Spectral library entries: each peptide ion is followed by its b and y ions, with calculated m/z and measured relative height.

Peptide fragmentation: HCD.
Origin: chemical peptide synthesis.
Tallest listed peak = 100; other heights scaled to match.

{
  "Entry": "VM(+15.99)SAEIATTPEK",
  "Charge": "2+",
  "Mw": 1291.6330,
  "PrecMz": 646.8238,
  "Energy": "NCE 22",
  "peak_list": [[646.341,100,"y6"],[1046.536,100,"y10"],[247.111,68,"b2"],[597.290,29,"y11++"],[373.208,26,"y3"],[888.467,24,"y8"],[759.425,19,"y7"],[474.256,14,"y4"],[959.504,14,"y9"],[334.143,11,"b3"],[575.304,11,"y5"],[534.223,10,"b5"],[405.180,9,"b4"],[718.344,5,"b7"],[920.439,5,"b9"],[819.392,4,"b8"],[147.113,3,"y1"],[1193.572,2,"y11"]]
}

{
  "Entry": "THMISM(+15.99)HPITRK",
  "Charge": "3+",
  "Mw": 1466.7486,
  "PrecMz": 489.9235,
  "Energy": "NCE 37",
  "peak_list": [[614.398,100,"y5"],[239.114,54,"b2"],[307.703,26,"y5++"],[370.154,22,"b3"],[517.346,19,"y4"],[404.262,16,"y3"],[751.457,11,"y6"],[376.232,8,"y6++"],[483.238,6,"b4"],[493.266,5,"y8++"],[549.808,4,"y9++"],[570.270,4,"b5"],[985.525,3,"y8"],[147.113,2,"y1"],[303.214,2,"y2"],[717.306,2,"b6"],[449.750,1,"y7++"]]
}

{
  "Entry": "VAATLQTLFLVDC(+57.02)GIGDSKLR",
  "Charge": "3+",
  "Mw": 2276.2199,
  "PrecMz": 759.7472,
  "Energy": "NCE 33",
  "peak_list": [[1120.542,100,"y10"],[171.113,97,"b2"],[1219.610,72,"y11"],[1005.515,62,"y9"],[1332.694,56,"y12"],[675.378,52,"y6"],[242.150,51,"b3"],[1479.762,43,"y13"],[845.484,41,"y8"],[503.330,39,"y4"],[175.119,34,"y1"],[740.385,34,"y13++"],[847.451,34,"y15++"],[343.198,33,"b4"],[911.480,33,"y16++"],[610.309,20,"y11++"],[666.851,20,"y12++"],[968.022,20,"y17++"],[1693.894,18,"y15"],[288.203,16,"y2"],[1054.064,16,"y19++"],[503.261,15,"y9++"],[788.462,13,"y7"],[796.927,13,"y14++"],[1592.846,13,"y14"],[560.774,11,"y10++"],[618.357,11,"y5"],[1089.583,11,"y20++"],[456.282,10,"b5"],[1018.546,10,"y18++"],[945.540,8,"b9"]]
}

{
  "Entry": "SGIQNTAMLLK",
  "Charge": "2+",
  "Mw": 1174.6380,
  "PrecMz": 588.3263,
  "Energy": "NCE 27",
  "peak_list": [[918.508,100,"y8"],[790.449,99,"y7"],[258.145,36,"b3"],[676.406,32,"y6"],[459.758,29,"y8++"],[575.359,27,"y5"],[260.197,25,"y2"],[147.113,24,"y1"],[373.281,20,"y3"],[516.299,20,"y9++"],[504.321,17,"y4"],[386.203,14,"b4"],[145.061,5,"b2"],[500.246,5,"b5"],[803.372,4,"b8"],[916.456,4,"b9"],[1031.592,4,"y9"],[601.294,3,"b6"],[1029.540,3,"b10"],[544.810,2,"y10++"],[672.331,2,"b7"]]
}

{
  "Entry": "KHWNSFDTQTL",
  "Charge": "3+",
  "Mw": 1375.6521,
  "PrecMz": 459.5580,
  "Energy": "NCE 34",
  "peak_list": [[132.102,100,"y1"],[233.150,52,"y2"],[458.209,45,"b7++"],[266.161,27,"b2"],[508.733,22,"b8++"],[452.240,18,"b3"],[915.411,16,"b7"],[653.315,8,"b5"],[800.384,8,"b6"],[400.696,6,"b6++"],[1016.458,6,"b8"],[327.161,5,"b5++"],[566.283,5,"b4"],[572.762,4,"b9++"],[283.645,3,"b4++"],[1144.517,2,"b9"]]
}

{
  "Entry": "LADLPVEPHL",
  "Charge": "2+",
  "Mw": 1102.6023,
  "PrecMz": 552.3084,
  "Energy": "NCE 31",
  "peak_list": [[300.155,100,"b3"],[691.377,100,"y6"],[366.214,55,"y3"],[185.128,27,"b2"],[919.488,24,"y8"],[346.192,18,"y6++"],[804.461,10,"y7"],[413.239,9,"b4"],[269.161,8,"y2"],[990.525,8,"y9"],[495.256,7,"y4"],[594.325,4,"y5"],[402.734,2,"y7++"],[132.102,1,"y1"]]
}

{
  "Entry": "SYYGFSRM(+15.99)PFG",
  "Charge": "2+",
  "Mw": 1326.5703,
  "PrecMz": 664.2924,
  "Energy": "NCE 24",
  "peak_list": [[539.245,100,"y9++"],[223.108,97,"y2"],[914.419,83,"y8"],[251.103,75,"b2"],[1077.482,57,"y9"],[710.329,49,"y6"],[320.160,44,"y3"],[1008.424,33,"b8"],[857.397,25,"y7"],[414.166,23,"b3"],[626.776,19,"b10++"],[623.297,16,"y5"],[504.716,14,"b8++"],[471.187,12,"b4"],[467.196,8,"y4"],[861.389,8,"b7"],[429.202,7,"y7++"],[553.242,7,"b9++"],[618.256,7,"b5"],[620.776,7,"y10++"],[457.713,4,"y8++"],[431.198,2,"b7++"],[705.288,2,"b6"],[1105.477,1,"b9"]]
}

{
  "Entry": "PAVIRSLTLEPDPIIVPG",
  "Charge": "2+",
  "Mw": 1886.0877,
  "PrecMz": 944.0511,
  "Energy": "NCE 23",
  "peak_list": [[808.475,100,"b15++"],[858.009,78,"b16++"],[751.932,71,"b14++"],[173.092,45,"y2"],[1080.641,30,"b10"],[695.390,24,"b13++"],[951.599,19,"b9"],[1292.721,19,"b12"],[272.160,16,"y3"],[1715.010,15,"b16"],[1615.942,10,"b15"],[646.864,9,"b12++"],[1502.858,7,"b14"],[737.467,6,"b7"],[807.461,4,"y8"],[936.504,4,"y9"],[268.166,3,"b3"],[595.381,3,"y6"],[838.515,3,"b8"],[537.351,2,"b5"],[540.824,2,"b10++"],[906.535,2,"b17++"],[381.250,1,"b4"]]
}

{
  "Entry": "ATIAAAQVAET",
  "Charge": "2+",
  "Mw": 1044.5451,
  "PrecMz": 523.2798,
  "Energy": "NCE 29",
  "peak_list": [[120.066,100,"y1"],[173.092,40,"b2"],[357.213,27,"b4"],[627.346,25,"b7"],[726.414,22,"b8"],[249.108,20,"y2"],[286.176,20,"b3"],[428.250,18,"b5"],[797.452,12,"b9"],[499.287,11,"b6"],[419.214,6,"y4"],[547.272,6,"y5"],[618.309,5,"y6"],[320.145,4,"y3"]]
}

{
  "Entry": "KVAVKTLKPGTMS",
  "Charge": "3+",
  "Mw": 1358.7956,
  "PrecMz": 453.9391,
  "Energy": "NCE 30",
  "peak_list": [[106.050,100,"y1"],[492.212,61,"y5"],[562.364,37,"b11++"],[398.276,35,"b4"],[526.371,35,"b5"],[620.307,33,"y6"],[237.090,24,"y2"],[616.358,24,"y12++"],[733.391,24,"y7"],[228.171,22,"b2"],[566.823,22,"y11++"],[834.439,22,"y8"],[627.884,17,"b12++"],[299.208,15,"b3"],[481.771,13,"y9++"],[740.503,9,"b7"],[314.213,7,"b6++"],[434.803,7,"b8++"],[962.534,7,"y9"],[531.305,4,"y10++"],[627.419,4,"b6"],[868.598,4,"b8"],[370.755,2,"b7++"]]
}

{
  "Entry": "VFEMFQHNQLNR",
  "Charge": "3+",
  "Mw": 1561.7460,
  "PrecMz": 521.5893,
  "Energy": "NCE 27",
  "peak_list": [[658.812,100,"y10++"],[732.346,68,"y11++"],[594.291,36,"y9++"],[247.144,19,"b2"],[528.770,19,"y8++"],[781.406,12,"y6"],[644.347,10,"y5"],[391.207,6,"y6++"],[376.187,4,"b3"],[909.465,4,"y7"],[289.162,3,"y2"],[402.246,3,"y3"],[455.236,3,"y7++"],[530.305,3,"y4"],[175.119,2,"y1"],[1056.533,2,"y8"]]
}